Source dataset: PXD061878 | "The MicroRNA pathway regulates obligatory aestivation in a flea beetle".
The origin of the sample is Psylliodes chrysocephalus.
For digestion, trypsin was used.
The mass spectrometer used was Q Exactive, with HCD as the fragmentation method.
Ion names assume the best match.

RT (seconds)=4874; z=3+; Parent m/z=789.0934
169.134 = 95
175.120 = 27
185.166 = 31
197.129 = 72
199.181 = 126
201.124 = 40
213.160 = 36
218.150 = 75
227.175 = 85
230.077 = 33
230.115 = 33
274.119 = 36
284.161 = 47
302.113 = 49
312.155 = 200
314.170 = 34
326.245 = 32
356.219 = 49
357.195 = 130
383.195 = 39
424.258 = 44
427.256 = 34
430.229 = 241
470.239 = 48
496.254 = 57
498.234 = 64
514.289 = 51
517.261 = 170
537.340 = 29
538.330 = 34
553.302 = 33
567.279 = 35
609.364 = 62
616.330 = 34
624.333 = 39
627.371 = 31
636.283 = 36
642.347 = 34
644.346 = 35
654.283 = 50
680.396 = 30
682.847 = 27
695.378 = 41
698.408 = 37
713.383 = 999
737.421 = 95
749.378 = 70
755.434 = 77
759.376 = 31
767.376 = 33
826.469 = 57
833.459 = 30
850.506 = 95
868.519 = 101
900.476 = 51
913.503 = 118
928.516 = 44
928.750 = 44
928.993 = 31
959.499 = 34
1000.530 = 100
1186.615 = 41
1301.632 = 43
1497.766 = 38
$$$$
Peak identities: 218.150 y_2 +AK; 430.229 y_4 +PD; 517.261 y_5 +S; 616.330 y_6 +V; 713.383 y_7 +P; 357.195 y_7++; 826.469 y_8 +I; 913.503 y_9 +S; 1000.530 y_10 +S; 1186.615 y_11 +W; 1301.632 y_12 +D; 1497.766 y_14 +PV; 749.378 y_14++; 227.175 b_2 +LI; 356.219 b_3 +E; 427.256 b_4 +A; 514.289 b_5 +S; 627.371 b_6 +I; 698.408 b_7 +A; 755.434 b_8 +G; 868.519 b_9 +L; 201.124 y_2-NH3; 695.378 y_7-H2O; 609.364 b_6-H2O; 680.396 b_7-H2O; 737.421 b_8-H2O; 850.506 b_9-H2O; 199.181 a_2; 169.134 internal-PV-CO; 197.129 internal-PV; 274.119 internal-WS; 284.161 internal-PVS; 302.113 internal-DW; 312.155 internal-PVD; 314.170 internal-IEA; 498.234 internal-PVDW; 567.279 internal-PVSPDA
Best hit: LIEASIAGLPVDWSSIPVSPDAK
P(correct): 99%
Molecular formula: C108H173N25O34; Monoisotopic mass: 2364.2577 Da; Error: +0.3 ppm; Bonds covered: 18 of 22; Source protein: C2 domain-containing protein (PSYICH_LOCUS9511, A0A9P0CTH3); Observed mass: 2364.258 Da